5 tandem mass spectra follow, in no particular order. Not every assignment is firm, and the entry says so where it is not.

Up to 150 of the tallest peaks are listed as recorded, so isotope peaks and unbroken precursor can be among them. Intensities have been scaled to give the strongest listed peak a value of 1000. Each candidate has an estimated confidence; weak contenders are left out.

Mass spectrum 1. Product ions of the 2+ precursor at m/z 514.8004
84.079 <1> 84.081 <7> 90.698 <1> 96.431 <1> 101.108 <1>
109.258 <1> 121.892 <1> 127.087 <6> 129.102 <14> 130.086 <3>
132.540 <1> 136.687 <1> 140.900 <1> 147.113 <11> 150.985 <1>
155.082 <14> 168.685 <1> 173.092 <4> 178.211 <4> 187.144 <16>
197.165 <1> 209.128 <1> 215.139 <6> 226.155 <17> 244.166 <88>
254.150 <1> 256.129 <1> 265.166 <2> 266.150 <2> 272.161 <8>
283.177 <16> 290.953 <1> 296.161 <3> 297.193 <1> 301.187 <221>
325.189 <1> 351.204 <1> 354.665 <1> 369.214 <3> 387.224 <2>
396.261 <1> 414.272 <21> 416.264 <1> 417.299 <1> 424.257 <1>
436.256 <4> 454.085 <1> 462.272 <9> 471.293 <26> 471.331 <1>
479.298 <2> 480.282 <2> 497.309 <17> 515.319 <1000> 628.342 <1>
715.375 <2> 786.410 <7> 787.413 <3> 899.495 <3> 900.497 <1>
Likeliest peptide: none found
Neutral mass: 1027.586 Da

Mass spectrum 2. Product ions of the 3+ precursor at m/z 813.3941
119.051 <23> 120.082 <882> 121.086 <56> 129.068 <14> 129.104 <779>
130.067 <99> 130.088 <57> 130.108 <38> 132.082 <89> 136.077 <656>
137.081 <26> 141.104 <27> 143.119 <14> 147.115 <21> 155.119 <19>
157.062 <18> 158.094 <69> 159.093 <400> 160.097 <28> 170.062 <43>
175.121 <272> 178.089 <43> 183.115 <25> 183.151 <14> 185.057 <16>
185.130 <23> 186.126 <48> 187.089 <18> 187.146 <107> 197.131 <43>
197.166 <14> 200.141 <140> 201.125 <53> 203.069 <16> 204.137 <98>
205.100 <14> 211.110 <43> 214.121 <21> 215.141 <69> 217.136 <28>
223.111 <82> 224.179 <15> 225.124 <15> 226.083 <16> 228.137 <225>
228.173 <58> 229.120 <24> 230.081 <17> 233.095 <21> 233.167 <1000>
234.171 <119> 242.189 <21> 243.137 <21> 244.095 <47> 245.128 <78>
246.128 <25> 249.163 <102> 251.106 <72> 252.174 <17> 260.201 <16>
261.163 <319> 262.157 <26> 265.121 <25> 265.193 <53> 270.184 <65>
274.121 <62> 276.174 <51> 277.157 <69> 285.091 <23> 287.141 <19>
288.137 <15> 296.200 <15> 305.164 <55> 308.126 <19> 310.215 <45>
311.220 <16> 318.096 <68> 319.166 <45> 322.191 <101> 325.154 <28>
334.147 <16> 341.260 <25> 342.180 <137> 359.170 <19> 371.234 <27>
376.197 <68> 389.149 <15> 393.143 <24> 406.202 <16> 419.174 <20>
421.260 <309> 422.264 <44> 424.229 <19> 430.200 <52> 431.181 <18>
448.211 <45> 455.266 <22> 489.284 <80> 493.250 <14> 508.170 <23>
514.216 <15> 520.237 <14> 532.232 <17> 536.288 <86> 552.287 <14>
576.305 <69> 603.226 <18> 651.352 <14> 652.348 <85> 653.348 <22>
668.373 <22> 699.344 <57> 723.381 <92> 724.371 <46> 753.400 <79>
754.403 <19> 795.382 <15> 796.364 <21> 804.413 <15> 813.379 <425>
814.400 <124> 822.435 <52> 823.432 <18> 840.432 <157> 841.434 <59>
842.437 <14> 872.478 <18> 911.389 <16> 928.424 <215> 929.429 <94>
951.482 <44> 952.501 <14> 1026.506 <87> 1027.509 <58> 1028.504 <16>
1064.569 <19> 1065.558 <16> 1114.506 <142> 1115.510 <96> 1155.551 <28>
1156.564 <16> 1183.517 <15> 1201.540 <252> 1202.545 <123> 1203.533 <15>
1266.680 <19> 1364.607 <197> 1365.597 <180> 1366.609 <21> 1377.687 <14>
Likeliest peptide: not identified
Neutral mass: 2437.160 Da

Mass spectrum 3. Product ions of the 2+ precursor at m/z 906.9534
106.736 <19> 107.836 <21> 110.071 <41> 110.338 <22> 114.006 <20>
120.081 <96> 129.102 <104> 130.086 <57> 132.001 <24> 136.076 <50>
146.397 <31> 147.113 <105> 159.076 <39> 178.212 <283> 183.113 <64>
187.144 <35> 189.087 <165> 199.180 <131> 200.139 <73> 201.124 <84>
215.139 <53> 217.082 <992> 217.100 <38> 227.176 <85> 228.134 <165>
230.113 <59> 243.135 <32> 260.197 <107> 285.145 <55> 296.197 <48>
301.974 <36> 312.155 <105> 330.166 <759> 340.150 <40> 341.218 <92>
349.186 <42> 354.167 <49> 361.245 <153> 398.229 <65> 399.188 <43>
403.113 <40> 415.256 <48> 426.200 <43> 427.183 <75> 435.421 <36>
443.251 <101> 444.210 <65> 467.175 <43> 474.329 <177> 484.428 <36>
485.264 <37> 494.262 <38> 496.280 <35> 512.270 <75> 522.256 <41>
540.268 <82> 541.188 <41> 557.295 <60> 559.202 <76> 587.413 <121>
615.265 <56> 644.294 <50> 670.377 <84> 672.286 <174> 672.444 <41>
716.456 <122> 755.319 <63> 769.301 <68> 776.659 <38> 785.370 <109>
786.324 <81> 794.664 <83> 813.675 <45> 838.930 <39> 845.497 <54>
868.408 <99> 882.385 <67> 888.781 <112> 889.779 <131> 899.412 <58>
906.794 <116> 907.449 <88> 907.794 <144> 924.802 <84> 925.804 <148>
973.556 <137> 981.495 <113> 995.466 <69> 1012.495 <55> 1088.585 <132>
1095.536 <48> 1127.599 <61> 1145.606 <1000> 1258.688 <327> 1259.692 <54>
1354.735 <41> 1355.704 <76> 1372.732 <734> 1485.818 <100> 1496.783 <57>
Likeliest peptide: no confident match
Neutral mass: 1811.892 Da

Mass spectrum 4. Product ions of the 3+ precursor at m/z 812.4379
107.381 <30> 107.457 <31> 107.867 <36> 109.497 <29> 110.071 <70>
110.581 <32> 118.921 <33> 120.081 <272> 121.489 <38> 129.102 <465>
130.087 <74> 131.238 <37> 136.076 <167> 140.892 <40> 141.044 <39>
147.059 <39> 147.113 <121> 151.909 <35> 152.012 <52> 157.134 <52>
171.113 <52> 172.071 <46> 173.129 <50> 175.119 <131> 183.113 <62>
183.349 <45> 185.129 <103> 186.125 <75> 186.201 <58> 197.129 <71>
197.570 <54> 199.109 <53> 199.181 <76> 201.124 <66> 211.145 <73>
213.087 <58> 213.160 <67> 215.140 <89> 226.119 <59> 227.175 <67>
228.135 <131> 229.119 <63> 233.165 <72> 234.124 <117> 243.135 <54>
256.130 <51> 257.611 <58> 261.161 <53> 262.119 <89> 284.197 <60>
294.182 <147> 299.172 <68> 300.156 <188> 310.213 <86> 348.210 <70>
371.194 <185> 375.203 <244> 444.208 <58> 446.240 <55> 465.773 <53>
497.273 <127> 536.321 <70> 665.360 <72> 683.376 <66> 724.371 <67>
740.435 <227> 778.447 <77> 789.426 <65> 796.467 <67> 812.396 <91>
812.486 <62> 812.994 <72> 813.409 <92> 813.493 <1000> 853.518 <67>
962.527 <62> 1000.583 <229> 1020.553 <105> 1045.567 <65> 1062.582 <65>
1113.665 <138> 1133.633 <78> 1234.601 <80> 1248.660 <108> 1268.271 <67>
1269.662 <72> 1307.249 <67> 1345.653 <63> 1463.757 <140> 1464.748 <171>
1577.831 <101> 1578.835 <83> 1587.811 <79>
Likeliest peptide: ADIAINFLLTNDINQIENKFK with an M+1 precursor (leaning); ADIAINFLLTN(+0.98)DINQIENKFK (doubtful)
Neutral mass: 2434.292 Da (M+1 peak)
Annotation (top candidate): 147.113 y(1), 294.182 y(2), 536.321 y(4), 665.360 y(5), 778.447 y(6), 1020.553 y(8), 1133.633 y(9), 1248.660 y(10), 1463.757 y(12), 300.156 b(3), 371.194 b(4), 129.102 y(1)-H2O, 130.087 y(1)-NH3, 299.172 internal-AIN, 375.203 internal-INF, 444.208 internal-LTND, 446.240 internal-AINF, 120.081 imm F, 1464.748 y(12) M+1

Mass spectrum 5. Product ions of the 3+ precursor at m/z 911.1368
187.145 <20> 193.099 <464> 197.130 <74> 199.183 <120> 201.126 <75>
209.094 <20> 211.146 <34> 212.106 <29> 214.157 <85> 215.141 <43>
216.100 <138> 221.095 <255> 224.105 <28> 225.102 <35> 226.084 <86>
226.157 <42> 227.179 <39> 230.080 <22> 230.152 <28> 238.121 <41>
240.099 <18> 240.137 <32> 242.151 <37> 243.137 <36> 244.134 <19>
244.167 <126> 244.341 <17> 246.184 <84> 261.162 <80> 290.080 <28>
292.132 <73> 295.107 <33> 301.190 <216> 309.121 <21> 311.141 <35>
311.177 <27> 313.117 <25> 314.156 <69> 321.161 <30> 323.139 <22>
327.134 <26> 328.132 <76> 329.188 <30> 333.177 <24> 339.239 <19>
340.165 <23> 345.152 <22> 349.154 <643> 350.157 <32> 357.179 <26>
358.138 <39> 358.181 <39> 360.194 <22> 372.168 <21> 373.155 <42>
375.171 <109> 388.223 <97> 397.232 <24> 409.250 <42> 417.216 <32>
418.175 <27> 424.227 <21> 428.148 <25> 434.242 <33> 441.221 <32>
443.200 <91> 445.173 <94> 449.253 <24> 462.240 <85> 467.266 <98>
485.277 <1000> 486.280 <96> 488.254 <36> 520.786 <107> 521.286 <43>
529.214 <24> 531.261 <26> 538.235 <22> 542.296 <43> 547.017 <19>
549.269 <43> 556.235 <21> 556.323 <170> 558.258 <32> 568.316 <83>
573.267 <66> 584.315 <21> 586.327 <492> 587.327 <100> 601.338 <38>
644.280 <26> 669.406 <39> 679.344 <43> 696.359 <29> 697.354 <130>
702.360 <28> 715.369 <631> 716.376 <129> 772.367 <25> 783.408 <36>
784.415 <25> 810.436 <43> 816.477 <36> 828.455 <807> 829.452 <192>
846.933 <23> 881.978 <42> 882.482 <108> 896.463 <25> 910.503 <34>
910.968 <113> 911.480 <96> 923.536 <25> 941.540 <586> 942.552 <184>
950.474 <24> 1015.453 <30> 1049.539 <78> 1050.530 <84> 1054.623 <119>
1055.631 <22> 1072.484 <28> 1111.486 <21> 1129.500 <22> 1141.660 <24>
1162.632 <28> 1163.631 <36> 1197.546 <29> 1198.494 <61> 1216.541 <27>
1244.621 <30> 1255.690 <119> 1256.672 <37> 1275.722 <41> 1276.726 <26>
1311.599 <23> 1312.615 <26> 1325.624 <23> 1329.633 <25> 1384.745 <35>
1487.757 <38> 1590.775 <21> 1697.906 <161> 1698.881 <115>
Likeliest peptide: YQISQNDKPIC(+57.02)EGGSLLIETPSGPK (confident)
Neutral mass: 2730.389 Da; Order taken from the database: Y1-Q2, I3-C11, P24-K25
Annotation: 244.167 y(2), 301.190 y(3), 388.223 y(4), 485.277 y(5), 586.327 y(6), 715.369 y(7), 828.455 y(8), 941.540 y(9), 1054.623 y(10), 1141.660 y(11), 1255.690 y(13), 1384.745 y(14), 292.132 b(2), 1244.621 b(23)++, 226.157 y(2)-H2O, 467.266 y(5)-H2O, 568.316 y(6)-H2O, 697.354 y(7)-H2O, 810.436 y(8)-H2O, 923.536 y(9)-H2O, 1329.633 b(11)-H2O, 199.183 internal-LL-CO, 201.126 internal-IS, 211.146 internal-PI, 214.157 internal-QI-CO, 215.141 internal-IE-CO, 216.100 internal-SQ, 227.179 internal-LL, 230.080 internal-ND, 242.151 internal-QI, 243.137 internal-IE, 244.134 internal-DK, 290.080 internal-C(+57.02)E, 311.177 internal-QIS-H2O, 329.188 internal-QIS, 339.239 internal-KPI, 358.138 internal-QND, 358.181 internal-NDK, 445.173 internal-SQND, 486.280 y(5) M+1, 587.327 y(6) M+1, 716.376 y(7) M+1, 829.452 y(8) M+1, 942.552 y(9) M+1, 1055.631 y(10) M+1

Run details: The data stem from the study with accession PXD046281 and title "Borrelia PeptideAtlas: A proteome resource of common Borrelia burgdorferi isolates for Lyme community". Sample: Borreliella burgdorferi.